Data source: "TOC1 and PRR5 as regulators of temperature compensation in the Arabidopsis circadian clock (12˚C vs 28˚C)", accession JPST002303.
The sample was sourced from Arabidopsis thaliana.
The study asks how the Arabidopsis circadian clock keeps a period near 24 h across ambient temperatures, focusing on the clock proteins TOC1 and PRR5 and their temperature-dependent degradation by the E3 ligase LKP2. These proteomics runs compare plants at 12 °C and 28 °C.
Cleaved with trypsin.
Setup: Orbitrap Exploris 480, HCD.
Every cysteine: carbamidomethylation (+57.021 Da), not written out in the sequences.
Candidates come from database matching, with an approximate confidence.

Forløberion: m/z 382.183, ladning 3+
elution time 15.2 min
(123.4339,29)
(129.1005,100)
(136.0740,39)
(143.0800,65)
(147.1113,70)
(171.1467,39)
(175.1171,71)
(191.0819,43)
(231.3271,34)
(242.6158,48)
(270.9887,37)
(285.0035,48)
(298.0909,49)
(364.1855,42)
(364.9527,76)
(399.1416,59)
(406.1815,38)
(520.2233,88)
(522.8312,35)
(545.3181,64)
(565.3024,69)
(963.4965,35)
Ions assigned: 175.1171 -> y1; 406.1815 -> y3; 520.2233 -> y4; 298.0909 -> b2; 399.1416 -> b3
Best match: CHTILNCAR (99%)
PTMs: only the fixed ones; Elemental formula: C45H77N17O14S2; Calculated mass: 1143.5277 Da